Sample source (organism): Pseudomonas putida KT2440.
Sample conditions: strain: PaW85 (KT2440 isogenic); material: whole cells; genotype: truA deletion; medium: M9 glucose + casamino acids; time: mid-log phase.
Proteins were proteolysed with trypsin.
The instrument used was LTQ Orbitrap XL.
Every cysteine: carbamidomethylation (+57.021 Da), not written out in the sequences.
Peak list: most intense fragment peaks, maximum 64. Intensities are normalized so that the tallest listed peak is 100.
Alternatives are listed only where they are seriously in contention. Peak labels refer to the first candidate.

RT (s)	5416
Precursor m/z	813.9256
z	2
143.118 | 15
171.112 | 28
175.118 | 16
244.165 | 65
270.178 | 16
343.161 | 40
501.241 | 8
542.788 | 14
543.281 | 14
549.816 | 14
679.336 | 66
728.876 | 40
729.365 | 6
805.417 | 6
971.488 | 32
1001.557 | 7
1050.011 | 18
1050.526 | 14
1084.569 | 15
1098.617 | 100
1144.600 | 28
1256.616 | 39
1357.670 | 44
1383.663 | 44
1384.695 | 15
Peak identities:
m/z 143.118: a2
m/z 171.112: b2
m/z 244.165: y2
m/z 270.178: b3
m/z 343.161: int(GDLG)
m/z 542.788: y10²⁺
m/z 543.281: b6
m/z 679.336: y13²⁺
m/z 728.876: y14²⁺
m/z 805.417: precursor-NH3²⁺
m/z 971.488: y9
m/z 1084.569: y10
m/z 1256.616: y12
m/z 1357.670: y13
Plausible peptides:
1. GIVTGDLGVDREGNPK	very likely, 90%
Mods: none; Chemical formula: C68H115N21O25; Cleavages seen: 6 of 15; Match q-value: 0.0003; Protein match: Electron transfer flavoprotein-ubiquinone oxidoreductase (PP_4203, Q88F95)